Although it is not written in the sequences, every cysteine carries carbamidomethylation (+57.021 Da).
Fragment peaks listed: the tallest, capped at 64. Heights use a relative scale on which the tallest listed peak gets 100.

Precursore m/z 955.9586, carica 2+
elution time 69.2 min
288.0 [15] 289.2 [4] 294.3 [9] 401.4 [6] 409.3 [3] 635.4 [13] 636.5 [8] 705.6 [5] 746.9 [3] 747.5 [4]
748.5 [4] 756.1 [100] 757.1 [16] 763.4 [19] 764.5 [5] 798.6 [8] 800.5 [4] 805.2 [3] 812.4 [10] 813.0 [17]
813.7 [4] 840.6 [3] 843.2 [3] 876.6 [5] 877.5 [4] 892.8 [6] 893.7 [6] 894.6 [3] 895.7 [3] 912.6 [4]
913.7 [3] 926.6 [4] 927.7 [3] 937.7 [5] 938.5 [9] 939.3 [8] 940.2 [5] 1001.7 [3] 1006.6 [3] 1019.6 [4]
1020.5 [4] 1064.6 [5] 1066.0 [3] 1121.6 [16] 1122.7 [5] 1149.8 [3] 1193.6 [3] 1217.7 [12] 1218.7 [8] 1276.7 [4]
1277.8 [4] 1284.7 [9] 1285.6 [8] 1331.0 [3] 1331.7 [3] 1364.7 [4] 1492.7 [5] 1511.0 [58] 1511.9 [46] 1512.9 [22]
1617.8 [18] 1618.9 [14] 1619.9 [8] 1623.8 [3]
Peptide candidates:
1) TWIPEYGTAEKPEDFK, probability 99%
PTMs: none | Monoisotopic mass: 1909.9098 Da | Precursor error: -3.7 ppm | Share of listed intensity explained: 62% | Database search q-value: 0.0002 | Protein's organism: Myxococcus xanthus | Measured neutral mass: 1909.903 Da | Residues whose order the peaks leave open: T1-W2, P4-E5, T8-A9, P12-E13, F15-K16
Explained peaks: 294.3 is y2+ | 409.3 is y3+ | 635.4 is y5+ | 763.4 is y6+ | 1064.6 is y9+ | 1121.6 is y10+ | 1284.7 is y11+ | 1511.0 is y13+ | 756.1 is y13++ | 1623.8 is y14+ | 812.4 is y14++ | 288.0 is b2+ | 401.4 is b3+ | 1019.6 is b9+ | 1276.7 is b11+ | 1617.8 is b14+ | 1492.7 is y13-H2O+ | 1001.7 is b9-H2O+ | 764.5 is y6+ iso1 | 1122.7 is y10+ iso1 | 1277.8 is b11+ iso1 | 1285.6 is y11+ iso1 | 1511.9 is y13+ iso1 | 1618.9 is b14+ iso1

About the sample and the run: Taxon: Myxococcus xanthus DK 1622. Recorded for this sample: strain: DK1622; material: colony cells from interaction zone; medium: CTT agar (1.5%); pairing: wild type with wild type (non-boundary); genotype: wild type. Digestion protease: trypsin. Fragmentation by CID; spectra measured on LTQ Orbitrap Velos. Fragment m/z values are accurate only to about 0.5.